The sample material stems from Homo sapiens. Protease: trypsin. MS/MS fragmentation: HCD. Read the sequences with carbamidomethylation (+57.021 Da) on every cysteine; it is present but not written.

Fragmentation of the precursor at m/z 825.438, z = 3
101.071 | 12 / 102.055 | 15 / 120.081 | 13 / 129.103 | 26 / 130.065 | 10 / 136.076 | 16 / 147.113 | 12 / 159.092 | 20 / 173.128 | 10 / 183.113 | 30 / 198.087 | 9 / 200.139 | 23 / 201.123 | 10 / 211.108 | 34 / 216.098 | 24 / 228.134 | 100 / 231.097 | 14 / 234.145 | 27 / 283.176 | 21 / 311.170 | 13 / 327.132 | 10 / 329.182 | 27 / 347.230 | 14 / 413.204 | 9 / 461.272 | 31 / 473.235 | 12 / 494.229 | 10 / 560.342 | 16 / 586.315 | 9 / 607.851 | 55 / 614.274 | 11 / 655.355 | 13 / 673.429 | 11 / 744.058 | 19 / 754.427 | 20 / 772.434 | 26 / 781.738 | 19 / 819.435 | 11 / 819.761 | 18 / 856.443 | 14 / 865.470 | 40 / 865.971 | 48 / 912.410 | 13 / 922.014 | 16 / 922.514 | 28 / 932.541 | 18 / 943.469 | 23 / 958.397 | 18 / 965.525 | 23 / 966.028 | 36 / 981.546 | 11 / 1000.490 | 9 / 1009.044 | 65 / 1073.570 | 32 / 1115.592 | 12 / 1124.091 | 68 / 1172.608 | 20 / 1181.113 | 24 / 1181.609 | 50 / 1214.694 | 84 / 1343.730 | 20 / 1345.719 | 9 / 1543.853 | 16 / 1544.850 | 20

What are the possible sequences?
  INTESSLWSLEPGKCVLVNLSK - 0.99

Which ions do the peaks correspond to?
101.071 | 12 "none" / 102.055 | 15 "immonium E" / 120.081 | 13 "none" / 129.103 | 26 "y1-H2O+" / 130.065 | 10 "none" / 136.076 | 16 "none" / 147.113 | 12 "y1+" / 159.092 | 20 "immonium W" / 173.128 | 10 "int. SL-CO" / 183.113 | 30 "int. SL-H2O" / 198.087 | 9 "int. NT-H2O" / 200.139 | 23 "a2+" / 201.123 | 10 "int. SL" / 211.108 | 34 "b2-NH3+" / 216.098 | 24 "int. NT" / 228.134 | 100 "b2+" / 231.097 | 14 "int. TE" / 234.145 | 27 "y2+" / 283.176 | 21 "int. PGK" / 311.170 | 13 "b3-H2O+" / 327.132 | 10 "none" / 329.182 | 27 "b3+" / 347.230 | 14 "y3+" / 413.204 | 9 "none" / 461.272 | 31 "y4+" / 473.235 | 12 "none" / 494.229 | 10 "none" / 560.342 | 16 "y5+" / 586.315 | 9 "none" / 607.851 | 55 "y11++" / 614.274 | 11 "b6-H2O+" / 655.355 | 13 "none" / 673.429 | 11 "y6+" / 744.058 | 19 "none" / 754.427 | 20 "none" / 772.434 | 26 "y14++" / 781.738 | 19 "none" / 819.435 | 11 "parent-H2O+++" / 819.761 | 18 "parent-NH3+++" / 856.443 | 14 "none" / 865.470 | 40 "y15++" / 865.971 | 48 "y15++ isotope" / 912.410 | 13 "none" / 922.014 | 16 "y16++" / 922.514 | 28 "y16++ isotope" / 932.541 | 18 "none" / 943.469 | 23 "none" / 958.397 | 18 "none" / 965.525 | 23 "y17++" / 966.028 | 36 "y17++ isotope" / 981.546 | 11 "none" / 1000.490 | 9 "none" / 1009.044 | 65 "y18++" / 1073.570 | 32 "y19++" / 1115.592 | 12 "none" / 1124.091 | 68 "y20++" / 1172.608 | 20 "y21-NH3++" / 1181.113 | 24 "y21++" / 1181.609 | 50 "y21++ isotope" / 1214.694 | 84 "y11+" / 1343.730 | 20 "y12+" / 1345.719 | 9 "none" / 1543.853 | 16 "y14+" / 1544.850 | 20 "y14+ isotope"

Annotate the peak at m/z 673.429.
The identity of the m/z 673.429 peak is y6+: the last 6 residues (LVNLSK), charge 1+.